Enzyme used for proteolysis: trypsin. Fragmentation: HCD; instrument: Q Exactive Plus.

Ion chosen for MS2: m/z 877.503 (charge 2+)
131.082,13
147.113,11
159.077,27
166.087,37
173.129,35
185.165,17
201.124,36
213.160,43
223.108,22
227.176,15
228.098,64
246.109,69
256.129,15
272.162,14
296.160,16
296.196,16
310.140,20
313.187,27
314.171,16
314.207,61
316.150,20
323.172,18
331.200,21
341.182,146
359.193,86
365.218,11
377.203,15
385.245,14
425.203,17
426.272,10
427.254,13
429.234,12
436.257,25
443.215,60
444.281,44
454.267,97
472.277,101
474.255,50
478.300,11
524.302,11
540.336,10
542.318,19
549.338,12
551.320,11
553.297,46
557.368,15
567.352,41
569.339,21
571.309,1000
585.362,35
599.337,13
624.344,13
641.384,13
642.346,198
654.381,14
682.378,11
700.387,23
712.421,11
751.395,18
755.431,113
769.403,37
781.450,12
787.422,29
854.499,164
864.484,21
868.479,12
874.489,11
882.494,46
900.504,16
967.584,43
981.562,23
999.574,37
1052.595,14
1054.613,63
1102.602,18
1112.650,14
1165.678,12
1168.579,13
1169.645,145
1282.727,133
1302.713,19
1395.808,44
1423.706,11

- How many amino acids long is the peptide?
  Length: 17 residues.

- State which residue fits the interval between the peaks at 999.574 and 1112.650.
  The gap equals 113.076 and corresponds to leucine or isoleucine (L/I), which has a residue mass of 113.084.

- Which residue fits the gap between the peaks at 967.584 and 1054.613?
  Observed 87.029, residue mass 87.032, matched to serine (S).

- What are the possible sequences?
  SASLLLDSIVLAPPTEK [firm]

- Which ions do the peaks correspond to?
  a2 at 131.082, y1 at 147.113, b2 at 159.077, int SL-CO at 173.129, int IV-CO at 185.165, int SL at 201.124, int IV at 213.160, int LL at 227.176, b3-H2O at 228.098, b3 at 246.109, int ASL at 272.162, int PPT at 296.160, int SLL-H2O at 296.196, int SLL at 314.207, int LDS at 316.150, a4 at 331.200, b4-H2O at 341.182, b4 at 359.193, y3 at 377.203, int ASLL at 385.245, int PPTE at 425.203, int LLDS at 429.234, a5 at 444.281, b5-H2O at 454.267, b5 at 472.277, y4 at 474.255, y5-H2O at 553.297, a6 at 557.368, b6-H2O at 567.352, y5 at 571.309, b6 at 585.362, y6 at 642.346, b7-H2O at 682.378, b7 at 700.387, y7 at 755.431, b8-H2O at 769.403, b8 at 787.422, y8 at 854.499, b9-H2O at 882.494, b9 at 900.504, y9 at 967.584, b10-H2O at 981.562, b10 at 999.574, y10 at 1054.613, b11 at 1112.650, b12-H2O at 1165.678, y11 at 1169.645, y12 at 1282.727, y13 at 1395.808

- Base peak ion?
  Assignment for m/z 571.309: y5, i.e. the last 5 residues (PPTEK), charge 1+.